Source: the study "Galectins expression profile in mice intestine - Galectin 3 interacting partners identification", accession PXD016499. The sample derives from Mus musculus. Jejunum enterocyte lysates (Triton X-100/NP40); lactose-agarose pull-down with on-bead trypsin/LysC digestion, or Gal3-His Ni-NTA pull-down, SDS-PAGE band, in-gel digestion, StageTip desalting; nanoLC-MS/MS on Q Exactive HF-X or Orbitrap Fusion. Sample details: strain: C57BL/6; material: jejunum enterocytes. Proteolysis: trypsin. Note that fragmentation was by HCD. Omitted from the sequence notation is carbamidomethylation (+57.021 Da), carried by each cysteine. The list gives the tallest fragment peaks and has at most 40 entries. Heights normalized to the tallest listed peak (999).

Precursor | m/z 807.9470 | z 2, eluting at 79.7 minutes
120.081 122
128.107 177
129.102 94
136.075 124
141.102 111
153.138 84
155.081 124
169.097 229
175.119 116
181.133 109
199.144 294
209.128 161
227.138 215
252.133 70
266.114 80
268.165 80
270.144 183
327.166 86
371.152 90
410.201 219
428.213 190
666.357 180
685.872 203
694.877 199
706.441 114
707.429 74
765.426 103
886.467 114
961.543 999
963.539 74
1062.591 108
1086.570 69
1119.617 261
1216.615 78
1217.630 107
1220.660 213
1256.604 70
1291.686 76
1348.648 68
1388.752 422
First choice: (ac)-LAPATGTPVVGGLTYR [high, 85%]
Chemical formula: C73H119N19O22 | Calculated monoisotopic mass: 1613.8777 Da | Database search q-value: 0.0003 | Source protein: Arginase-2, mitochondrial (Arg2, O08691) | Residues: 259-274 | Taxon: Mus musculus | Observed mass: 1613.879 Da | Residues the ladder does not order: L1-A2, P8-V9, G11-Y15
Ion assignments:
m/z 961.54: y9
m/z 1388.75: y14
m/z 199.14: a2
m/z 1119.62: y11
m/z 169.10: AP internal
m/z 227.14: b2
m/z 1220.66: y12
m/z 685.87: y14-H2O 2+
m/z 694.88: y14 2+
m/z 428.21: PATGT internal
m/z 270.14: PAT internal
m/z 666.36: y6
m/z 128.11: a1
m/z 209.13: b2-H2O
m/z 136.08: immonium Y
m/z 175.12: y1
m/z 141.10: AP-CO internal
m/z 1062.59: y10
m/z 765.43: y7
m/z 327.17: PATG internal
m/z 1291.69: y13
m/z 252.13: PAT-H2O internal